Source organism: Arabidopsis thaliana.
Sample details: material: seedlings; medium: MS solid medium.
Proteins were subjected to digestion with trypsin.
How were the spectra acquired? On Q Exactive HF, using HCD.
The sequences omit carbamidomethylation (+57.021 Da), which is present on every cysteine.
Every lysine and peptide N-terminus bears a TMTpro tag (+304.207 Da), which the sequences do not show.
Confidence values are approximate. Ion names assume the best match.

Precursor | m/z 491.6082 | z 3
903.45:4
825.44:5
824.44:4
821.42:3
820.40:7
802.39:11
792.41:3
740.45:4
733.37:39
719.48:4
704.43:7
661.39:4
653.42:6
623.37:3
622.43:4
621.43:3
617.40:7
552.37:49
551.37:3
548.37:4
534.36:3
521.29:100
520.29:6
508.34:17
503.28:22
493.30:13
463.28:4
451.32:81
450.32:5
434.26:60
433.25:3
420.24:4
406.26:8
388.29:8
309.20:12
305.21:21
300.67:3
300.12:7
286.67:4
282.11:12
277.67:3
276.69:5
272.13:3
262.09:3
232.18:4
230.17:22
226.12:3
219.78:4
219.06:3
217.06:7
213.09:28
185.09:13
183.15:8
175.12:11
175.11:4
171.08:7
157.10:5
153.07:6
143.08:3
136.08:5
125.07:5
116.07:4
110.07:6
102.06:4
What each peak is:
mz,ion
102.06,E immonium
157.10,internal SP-28
185.09,internal SP
213.09,internal PD
276.69,y2^2
282.11,internal SPD-18
300.12,internal SPD
305.21,tag ion
406.26,a1
434.26,b1
451.32,y1
493.30,a2
503.28,b2-18
520.29,y7^2
521.29,b2
534.36,y2-18
552.37,y2
653.42,y3
733.37,b4
740.45,y4
802.39,b5-18
820.40,b5
Plausible peptides:
* ESPDSTTK, high
Molecular formula: C50[13C]14H107N11[15N]4O23
Theoretical neutral mass: 1471.8015 Da
Intensity explained: 69%
Bonds covered: 6 of 7
Stretches of unproven order: P3-D4